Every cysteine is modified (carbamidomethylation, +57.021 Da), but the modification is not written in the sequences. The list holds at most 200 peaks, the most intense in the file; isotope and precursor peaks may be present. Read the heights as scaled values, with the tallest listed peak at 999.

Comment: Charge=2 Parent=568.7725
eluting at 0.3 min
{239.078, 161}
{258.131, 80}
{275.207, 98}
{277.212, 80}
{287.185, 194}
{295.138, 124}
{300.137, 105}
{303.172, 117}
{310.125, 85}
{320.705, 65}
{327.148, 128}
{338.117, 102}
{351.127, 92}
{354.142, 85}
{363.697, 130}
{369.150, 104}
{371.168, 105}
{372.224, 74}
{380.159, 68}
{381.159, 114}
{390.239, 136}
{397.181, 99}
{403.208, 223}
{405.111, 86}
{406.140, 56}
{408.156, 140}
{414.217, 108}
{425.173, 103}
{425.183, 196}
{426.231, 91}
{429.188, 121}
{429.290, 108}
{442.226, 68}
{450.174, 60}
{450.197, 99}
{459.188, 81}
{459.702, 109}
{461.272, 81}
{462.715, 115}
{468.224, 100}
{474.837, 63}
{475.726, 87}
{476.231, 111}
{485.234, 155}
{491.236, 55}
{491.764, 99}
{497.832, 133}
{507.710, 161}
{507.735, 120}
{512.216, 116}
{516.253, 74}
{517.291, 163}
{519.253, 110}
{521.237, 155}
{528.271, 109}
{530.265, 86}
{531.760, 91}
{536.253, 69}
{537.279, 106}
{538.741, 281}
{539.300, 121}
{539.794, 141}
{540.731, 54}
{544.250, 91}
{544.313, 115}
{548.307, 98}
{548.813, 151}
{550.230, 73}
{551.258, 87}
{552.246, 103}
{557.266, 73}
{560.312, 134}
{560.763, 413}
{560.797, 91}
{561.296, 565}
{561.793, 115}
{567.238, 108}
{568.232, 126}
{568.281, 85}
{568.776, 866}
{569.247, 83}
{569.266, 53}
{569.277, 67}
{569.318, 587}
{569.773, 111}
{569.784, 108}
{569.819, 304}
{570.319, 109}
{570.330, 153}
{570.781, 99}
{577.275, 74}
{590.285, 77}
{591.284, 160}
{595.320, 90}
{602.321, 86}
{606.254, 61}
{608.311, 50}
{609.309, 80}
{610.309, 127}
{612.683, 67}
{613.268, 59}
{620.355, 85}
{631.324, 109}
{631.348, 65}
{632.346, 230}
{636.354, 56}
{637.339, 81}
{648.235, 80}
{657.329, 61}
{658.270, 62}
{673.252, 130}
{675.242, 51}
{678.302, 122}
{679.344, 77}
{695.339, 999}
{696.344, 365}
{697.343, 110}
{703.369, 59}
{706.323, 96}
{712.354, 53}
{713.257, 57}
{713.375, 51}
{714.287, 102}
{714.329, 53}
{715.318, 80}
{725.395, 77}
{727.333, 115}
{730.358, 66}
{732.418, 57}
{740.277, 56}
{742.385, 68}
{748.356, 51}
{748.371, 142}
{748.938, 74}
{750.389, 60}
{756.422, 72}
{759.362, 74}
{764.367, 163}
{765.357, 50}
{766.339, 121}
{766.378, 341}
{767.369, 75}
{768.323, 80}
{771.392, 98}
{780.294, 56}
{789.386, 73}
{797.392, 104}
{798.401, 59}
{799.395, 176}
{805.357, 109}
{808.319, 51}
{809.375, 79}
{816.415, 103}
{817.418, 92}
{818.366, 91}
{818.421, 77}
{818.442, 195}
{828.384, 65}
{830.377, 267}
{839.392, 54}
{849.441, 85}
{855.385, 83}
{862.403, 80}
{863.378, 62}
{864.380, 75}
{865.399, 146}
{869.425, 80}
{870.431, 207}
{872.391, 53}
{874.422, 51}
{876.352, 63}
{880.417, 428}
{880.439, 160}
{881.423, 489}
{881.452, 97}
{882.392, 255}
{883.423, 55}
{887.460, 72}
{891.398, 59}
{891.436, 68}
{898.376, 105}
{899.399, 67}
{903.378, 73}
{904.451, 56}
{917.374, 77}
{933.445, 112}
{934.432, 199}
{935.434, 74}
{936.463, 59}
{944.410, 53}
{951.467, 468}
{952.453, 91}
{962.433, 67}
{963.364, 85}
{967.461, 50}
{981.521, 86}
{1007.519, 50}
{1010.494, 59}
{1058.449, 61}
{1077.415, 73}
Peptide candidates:
1. ANANASAM[Oxidation]DKK - 99%
Modifications: oxidation on M8
Error: +1.1 ppm
Share of listed intensity explained: 24%
Backbone bonds with an ion: 8 of 10
Neutral mass: 1135.530 Da
Stretches of unproven order: A1-N2
Annotated peaks:
mz,ion
275.207,y2
354.142,b4-17
371.168,b4
372.224,y3-18
390.239,y3
425.173,b5-17
476.231,y9(2+)
512.216,b6-17
519.253,y4-18
537.279,y4
544.313,y5-64
568.776,p(2+)
569.277,p(2+) 13C
591.284,y5-17
608.311,y5
678.302,y6-17
695.339,y6
696.344,y6 13C
697.343,y6 13C2
748.371,y7-18
766.378,y7
862.403,y8-18
863.378,y8-17
880.417,y8
887.460,y9-64
933.445,y9-18
934.432,y9-17
935.434,y9-17 13C
951.467,y9

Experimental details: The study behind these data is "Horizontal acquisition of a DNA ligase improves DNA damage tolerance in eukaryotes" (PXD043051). In terms of species, the sample is from Adineta vaga. Sample conditions: material: whole animal soluble protein extract. Digestion enzyme: trypsin. Analysis was carried out on timsTOF Pro.